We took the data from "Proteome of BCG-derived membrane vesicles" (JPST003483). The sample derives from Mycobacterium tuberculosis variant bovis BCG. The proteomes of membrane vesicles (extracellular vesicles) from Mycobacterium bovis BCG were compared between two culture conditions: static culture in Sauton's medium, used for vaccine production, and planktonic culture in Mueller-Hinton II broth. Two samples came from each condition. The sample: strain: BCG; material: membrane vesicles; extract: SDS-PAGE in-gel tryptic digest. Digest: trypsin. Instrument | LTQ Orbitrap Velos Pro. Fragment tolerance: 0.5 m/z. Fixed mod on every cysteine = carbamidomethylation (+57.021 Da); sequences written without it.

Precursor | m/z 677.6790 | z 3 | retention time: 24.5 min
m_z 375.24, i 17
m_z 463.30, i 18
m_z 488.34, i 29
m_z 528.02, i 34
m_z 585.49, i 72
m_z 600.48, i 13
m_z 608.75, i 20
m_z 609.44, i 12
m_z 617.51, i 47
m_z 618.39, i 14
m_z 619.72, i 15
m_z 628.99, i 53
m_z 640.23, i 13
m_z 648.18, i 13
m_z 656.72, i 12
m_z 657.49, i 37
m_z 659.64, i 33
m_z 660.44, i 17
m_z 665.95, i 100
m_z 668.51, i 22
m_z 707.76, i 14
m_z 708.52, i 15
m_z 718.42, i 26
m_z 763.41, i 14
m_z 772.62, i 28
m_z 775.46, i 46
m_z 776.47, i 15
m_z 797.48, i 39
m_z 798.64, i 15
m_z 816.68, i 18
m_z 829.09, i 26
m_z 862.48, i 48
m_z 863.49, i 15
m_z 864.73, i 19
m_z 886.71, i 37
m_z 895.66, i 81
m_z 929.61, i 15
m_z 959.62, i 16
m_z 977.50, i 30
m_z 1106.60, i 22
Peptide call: IKASHFIQEDSGTELAER, 0.99
Modified residues: none
Formula: C87H139N25O31
Calculated monoisotopic mass: 2030.0069 Da
Precursor error: +4.1 ppm
Bond coverage: 13 of 17
From protein: Haloalkane dehalogenase 1 (dhmA1, P9WMS3)
Location: 275-292
Fragment matches:
y3	375.24
b8++	463.30
y4	488.34
b9++	528.02
b10++	585.49
y5	617.51
y5 isotope	618.39
b17+++ or b11-H2O++	619.72
b11++	628.99
y17+++	640.23
b12++	657.49
b13++	707.76
y6	718.42
b14-H2O++	763.41
b14++	772.62
y7	775.46
y7 isotope	776.47
b7	797.48
b7 isotope	798.64
y14++	816.68
b15++	829.09
y8	862.48
y8 isotope	863.49
b16++	864.73
y16++	895.66
y17++	959.62
y9	977.50
y10	1106.60